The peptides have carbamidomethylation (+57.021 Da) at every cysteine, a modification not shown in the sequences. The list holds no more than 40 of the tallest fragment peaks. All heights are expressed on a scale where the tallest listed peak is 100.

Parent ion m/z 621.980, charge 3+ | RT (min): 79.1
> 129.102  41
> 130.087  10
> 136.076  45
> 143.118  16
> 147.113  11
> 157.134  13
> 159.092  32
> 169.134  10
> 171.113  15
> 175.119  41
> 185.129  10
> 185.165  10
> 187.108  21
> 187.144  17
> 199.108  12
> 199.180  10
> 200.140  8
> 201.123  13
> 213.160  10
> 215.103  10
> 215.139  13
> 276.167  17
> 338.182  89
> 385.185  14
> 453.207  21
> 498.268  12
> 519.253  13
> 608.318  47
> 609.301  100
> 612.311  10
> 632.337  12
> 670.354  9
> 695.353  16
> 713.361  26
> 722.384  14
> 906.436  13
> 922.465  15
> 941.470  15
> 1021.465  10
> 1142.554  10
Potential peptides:
- TPWINTIDSNIGVN[Deamidated]YR [firm, 99%]
Molecular formula: C83H126N22O27
Theoretical neutral mass: 1862.9163 Da
Matched intensity: 67%
Backbone bonds with an ion: 11 of 15
Neutral mass: 1862.918 Da
Peak assignments:
> 129.102  41 = unknown
> 130.087  10 = unknown
> 136.076  45 = Imm-Y
> 143.118  16 = unknown
> 147.113  11 = unknown
> 157.134  13 = unknown
> 159.092  32 = Imm-W
> 169.134  10 = unknown
> 171.113  15 = a2
> 175.119  41 = y1
> 185.129  10 = unknown
> 185.165  10 = unknown
> 187.108  21 = VN[Deamidated]-CO internal
> 187.144  17 = TI-CO internal
> 199.108  12 = b2
> 199.180  10 = unknown
> 200.140  8 = unknown
> 201.123  13 = unknown
> 213.160  10 = unknown
> 215.103  10 = VN[Deamidated] internal
> 215.139  13 = TI internal
> 276.167  17 = unknown
> 338.182  89 = y2
> 385.185  14 = b3
> 453.207  21 = y3
> 498.268  12 = b4
> 519.253  13 = unknown
> 608.318  47 = unknown
> 609.301  100 = y5
> 612.311  10 = b5
> 632.337  12 = unknown
> 670.354  9 = unknown
> 695.353  16 = b6-H2O
> 713.361  26 = b6
> 722.384  14 = y6
> 906.436  13 = y8-NH3
> 922.465  15 = unknown
> 941.470  15 = b8
> 1021.465  10 = y9-NH3
> 1142.554  10 = b10

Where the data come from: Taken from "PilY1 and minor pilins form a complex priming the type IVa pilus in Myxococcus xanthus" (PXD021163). Taxon: Myxococcus xanthus DK 1622. The sample: strain: DK1622 derivative. Enzymatic digestion was performed using trypsin. Recorded on Q Exactive.